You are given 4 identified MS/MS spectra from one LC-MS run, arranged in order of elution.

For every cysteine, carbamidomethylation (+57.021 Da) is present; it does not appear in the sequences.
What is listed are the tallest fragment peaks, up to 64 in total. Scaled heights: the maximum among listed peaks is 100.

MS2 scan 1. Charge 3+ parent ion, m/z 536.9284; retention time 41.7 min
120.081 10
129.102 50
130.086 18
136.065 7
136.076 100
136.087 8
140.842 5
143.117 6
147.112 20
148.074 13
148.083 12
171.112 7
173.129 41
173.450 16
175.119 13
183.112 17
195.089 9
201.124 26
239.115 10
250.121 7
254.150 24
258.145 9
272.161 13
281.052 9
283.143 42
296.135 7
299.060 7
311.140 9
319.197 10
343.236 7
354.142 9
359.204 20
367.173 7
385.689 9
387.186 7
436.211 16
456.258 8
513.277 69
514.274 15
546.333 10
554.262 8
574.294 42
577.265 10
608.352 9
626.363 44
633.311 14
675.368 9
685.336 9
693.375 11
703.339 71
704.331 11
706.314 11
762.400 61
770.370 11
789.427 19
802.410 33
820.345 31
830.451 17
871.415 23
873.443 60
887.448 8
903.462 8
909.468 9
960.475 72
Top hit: M(+15.99)KETAENYLGHTAK (prob. 99%)
Peak assignments: 129.102 y1-H2O, 130.086 y1-NH3, 136.076 immonium Y, 147.112 y1, 201.124 y2-NH3, 296.135 internal GHT, 319.197 y3, 367.173 internal GHTA, 456.258 y4, 513.277 y5, 577.265 b5, 608.352 y6-H2O, 626.363 y6, 706.314 b6, 789.427 y7, 820.345 b7, 903.462 y8

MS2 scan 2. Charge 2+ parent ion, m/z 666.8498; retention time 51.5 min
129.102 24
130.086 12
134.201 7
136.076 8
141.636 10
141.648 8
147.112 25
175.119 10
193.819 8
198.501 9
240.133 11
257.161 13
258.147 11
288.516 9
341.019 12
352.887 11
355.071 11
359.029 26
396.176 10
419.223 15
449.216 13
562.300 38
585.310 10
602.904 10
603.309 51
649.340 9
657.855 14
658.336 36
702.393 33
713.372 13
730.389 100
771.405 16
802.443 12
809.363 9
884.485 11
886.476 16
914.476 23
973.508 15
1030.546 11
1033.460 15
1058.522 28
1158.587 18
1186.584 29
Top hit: RYELPAPSSGQK (prob. 99%)
Peak assignments: 129.102 y1-H2O, 130.086 y1-NH3, 136.076 immonium Y, 147.112 y1, 257.161 y2-H2O, 258.147 y2-NH3, 419.223 y4, 449.216 b3, 562.300 b4, 603.309 y6, 657.855 precursor-H2O^2+, 658.336 precursor-NH3^2+, 702.393 a6, 713.372 b6-NH3, 730.389 b6, 771.405 y8, 884.485 y9, 886.476 a8, 914.476 b8, 1058.522 b10, 1158.587 y11-H2O, 1186.584 b11

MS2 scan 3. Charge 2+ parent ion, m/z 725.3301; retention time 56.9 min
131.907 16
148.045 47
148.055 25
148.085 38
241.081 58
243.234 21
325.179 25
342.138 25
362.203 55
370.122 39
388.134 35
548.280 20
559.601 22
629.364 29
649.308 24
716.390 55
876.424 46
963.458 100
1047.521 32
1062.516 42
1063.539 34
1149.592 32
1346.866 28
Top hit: EEEVSCSGPLSQK (prob. 99%)
Peak assignments: 241.081 b2-H2O, 362.203 y3, 370.122 b3-H2O, 388.134 b3, 629.364 y6, 716.390 y7, 876.424 y8, 963.458 y9, 1062.516 y10

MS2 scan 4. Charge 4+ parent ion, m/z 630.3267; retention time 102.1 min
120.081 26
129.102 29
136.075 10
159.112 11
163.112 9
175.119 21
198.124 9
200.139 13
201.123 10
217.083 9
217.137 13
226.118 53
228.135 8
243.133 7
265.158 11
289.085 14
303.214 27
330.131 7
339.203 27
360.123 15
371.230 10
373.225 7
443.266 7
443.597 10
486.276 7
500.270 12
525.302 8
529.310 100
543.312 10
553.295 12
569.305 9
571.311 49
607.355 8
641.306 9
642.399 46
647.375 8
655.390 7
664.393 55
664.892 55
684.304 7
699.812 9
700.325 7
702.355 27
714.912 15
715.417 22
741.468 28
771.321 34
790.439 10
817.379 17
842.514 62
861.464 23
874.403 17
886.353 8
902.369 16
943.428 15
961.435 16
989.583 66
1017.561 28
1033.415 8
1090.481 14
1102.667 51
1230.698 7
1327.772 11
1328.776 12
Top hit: KIEEAMDGSETPQLFTVLPEKR (prob. 99%)
Peak assignments: 120.081 immonium F, 175.119 y1, 198.124 internal PQ-CO, 201.123 internal TV, 217.083 internal SE, 226.118 internal PQ, 243.133 internal IE, 265.158 y4^2+, 303.214 y2, 330.131 internal EEA, 339.203 internal PQL, 371.230 b3, 443.266 y11^3+, 443.597 y11^3+ isotope, 486.276 internal PQLF, 500.270 b4, 529.310 y4, 543.312 a5, 553.295 b5-H2O, 571.311 b5, 607.355 y10-NH3^2+, 642.399 y5, 655.390 y11-H2O^2+, 664.393 y11^2+, 664.892 y11^2+ isotope, 699.812 b13-H2O^2+, 702.355 b6, 714.912 y12^2+, 715.417 y12^2+ isotope, 741.468 y6, 817.379 b7, 842.514 y7, 874.403 b8, 943.428 b9-H2O, 961.435 b9, 989.583 y8, 1090.481 b10, 1102.667 y9, 1327.772 y11, 1328.776 y11 isotope

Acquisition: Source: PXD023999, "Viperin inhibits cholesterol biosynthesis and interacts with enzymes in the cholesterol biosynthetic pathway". The biological material was derived from Homo sapiens. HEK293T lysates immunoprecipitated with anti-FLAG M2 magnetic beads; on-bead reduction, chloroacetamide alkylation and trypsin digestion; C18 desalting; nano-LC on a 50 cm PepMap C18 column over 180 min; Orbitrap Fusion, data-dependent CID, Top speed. Sample conditions: strain: HEK293T; material: cells; genotype: 3x-FLAG-viperin overexpression; treatment: anti-FLAG pull-down; extract: anti-FLAG immunoprecipitation. Protease used: trypsin. Acquired on Orbitrap Fusion with HCD.